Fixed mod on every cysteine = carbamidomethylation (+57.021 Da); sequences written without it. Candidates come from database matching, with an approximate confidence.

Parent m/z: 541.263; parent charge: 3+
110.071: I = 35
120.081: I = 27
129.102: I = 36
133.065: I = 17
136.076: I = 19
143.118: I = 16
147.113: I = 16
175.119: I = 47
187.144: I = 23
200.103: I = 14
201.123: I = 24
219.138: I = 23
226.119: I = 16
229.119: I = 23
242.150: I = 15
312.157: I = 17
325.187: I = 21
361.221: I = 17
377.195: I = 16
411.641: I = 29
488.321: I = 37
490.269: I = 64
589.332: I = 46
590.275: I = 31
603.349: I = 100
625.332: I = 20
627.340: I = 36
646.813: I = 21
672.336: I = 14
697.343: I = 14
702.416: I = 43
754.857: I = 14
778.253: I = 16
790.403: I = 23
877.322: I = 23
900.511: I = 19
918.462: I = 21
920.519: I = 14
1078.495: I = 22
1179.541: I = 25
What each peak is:
110.071 imm H
136.076 imm Y
175.119 y1
201.123 a2
229.119 b2
312.157 b3-H2O
377.195 y2
590.275 y8++
627.340 y4
646.813 y9++
697.343 y10++
754.857 y11++
790.403 y5
918.462 y6
1078.495 y7
1179.541 y8
Interpretation: IDTLTCQYHLW[Oxidation]R
Certainty: 90%
Mods: oxidation on W11 | Molecular formula: C72H108N20O21S | Intensity explained: 37% | Bond coverage: 10 of 11 | Taxon: Mycobacterium tuberculosis | Precursor neutral mass: 1620.767 Da | Stretches of unproven order: H9-L10

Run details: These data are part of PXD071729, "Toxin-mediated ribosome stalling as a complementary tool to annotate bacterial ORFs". Sample: Mycobacterium tuberculosis H37Rv. The digesting enzyme was trypsin. Instrument for these spectra: Orbitrap Eclipse.